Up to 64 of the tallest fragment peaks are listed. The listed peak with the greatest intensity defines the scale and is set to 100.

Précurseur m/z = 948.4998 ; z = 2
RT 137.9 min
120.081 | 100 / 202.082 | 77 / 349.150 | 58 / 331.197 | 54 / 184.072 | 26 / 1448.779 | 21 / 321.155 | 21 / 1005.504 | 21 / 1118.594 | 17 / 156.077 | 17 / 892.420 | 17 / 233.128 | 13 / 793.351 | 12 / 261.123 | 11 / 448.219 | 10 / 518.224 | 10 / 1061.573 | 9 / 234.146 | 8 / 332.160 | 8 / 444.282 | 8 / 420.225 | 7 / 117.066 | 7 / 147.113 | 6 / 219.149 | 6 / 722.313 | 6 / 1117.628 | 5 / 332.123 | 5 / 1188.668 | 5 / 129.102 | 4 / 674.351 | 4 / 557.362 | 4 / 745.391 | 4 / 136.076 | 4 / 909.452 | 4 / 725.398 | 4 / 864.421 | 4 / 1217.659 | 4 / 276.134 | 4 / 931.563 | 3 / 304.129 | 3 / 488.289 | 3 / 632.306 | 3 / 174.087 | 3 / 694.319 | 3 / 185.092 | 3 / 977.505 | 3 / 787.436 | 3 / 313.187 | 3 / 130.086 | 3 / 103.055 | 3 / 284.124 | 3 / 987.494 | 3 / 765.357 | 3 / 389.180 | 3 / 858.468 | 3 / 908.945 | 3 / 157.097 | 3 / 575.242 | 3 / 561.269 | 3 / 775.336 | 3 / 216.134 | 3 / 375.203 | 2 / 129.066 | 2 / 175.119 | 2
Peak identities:
a1 117.066
F immonium 120.081
AG internal 129.066
y1-H2O 129.102
y1-NH3 130.086
Y immonium 136.076
y1 147.113
PS-CO internal 157.097
a2 174.087
b2-H2O 184.072
PS internal 185.092
b2 202.082
y2-H2O 216.134
PY-CO internal 233.128
y2 234.146
PY internal 261.123
GFA internal 276.134
y3-H2O 313.187
a3 321.155
y3 331.197
PYA internal 332.160
b3 349.150
GFAV internal 375.203
PYAG internal 389.180
a4 420.225
y4 444.282
b4 448.219
PYAGE internal 518.224
y5 557.362
PYAGEG internal 575.242
y9 931.563
y11 1117.628
y12 1188.668
y14 1448.779
Sequences that fit:
* (cam)-SGFVPYAGEGFAVLIPSK	0.75

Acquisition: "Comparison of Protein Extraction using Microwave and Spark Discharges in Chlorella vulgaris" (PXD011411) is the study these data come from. This one is from Chlorella vulgaris. Enzymatic digestion was performed using trypsin. The instrument in this experiment was Q Exactive; ions were fragmented by HCD.